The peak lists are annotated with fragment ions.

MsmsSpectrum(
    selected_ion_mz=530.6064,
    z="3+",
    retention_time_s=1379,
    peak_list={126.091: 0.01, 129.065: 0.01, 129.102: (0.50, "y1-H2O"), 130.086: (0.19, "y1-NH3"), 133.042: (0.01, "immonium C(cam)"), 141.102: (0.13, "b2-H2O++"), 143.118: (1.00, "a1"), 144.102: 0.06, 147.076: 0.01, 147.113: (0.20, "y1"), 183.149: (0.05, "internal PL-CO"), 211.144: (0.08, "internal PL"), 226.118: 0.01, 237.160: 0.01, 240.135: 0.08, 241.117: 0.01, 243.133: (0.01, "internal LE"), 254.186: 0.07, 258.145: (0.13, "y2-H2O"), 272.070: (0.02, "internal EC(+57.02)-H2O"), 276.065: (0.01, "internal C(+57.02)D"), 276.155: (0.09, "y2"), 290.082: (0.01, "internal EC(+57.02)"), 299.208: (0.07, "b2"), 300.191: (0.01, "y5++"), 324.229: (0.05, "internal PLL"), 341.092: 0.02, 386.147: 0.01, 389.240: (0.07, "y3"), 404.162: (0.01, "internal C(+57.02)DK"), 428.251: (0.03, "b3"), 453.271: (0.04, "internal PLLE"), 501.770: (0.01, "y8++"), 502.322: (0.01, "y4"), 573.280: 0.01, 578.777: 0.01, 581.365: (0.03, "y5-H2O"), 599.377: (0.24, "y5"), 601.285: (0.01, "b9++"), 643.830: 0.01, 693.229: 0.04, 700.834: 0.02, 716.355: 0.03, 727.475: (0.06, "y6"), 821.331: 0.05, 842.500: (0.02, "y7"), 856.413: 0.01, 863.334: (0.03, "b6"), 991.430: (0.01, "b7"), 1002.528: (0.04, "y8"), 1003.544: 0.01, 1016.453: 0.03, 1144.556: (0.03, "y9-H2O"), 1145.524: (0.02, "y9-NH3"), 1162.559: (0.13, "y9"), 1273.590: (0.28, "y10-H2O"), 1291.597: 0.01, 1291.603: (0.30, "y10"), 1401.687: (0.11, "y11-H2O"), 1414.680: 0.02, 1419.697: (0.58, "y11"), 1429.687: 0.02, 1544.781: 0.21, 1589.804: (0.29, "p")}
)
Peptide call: (+57.02)-LKEC(+57.02)C(+57.02)DKPLLEK
Probability correct: 75%
Runners-up: LK(+57.02)EC(+57.02)C(+57.02)DKPLLEK (10%)
Same sequence; the site is what is uncertain.
Protein match: Albumin (ALB, P02769); Protein positions: 298-309; Protein's organism: Bos taurus

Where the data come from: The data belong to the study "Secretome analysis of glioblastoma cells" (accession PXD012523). Species: Homo sapiens. Sample conditions: strain: LN308 glioblastoma cell line; material: conditioned medium (secretome); medium: serum-free DMEM; extract: ethanol-precipitated proteins, tryptic digest. Digestion protease: trypsin. Instrument of acquisition: Q Exactive.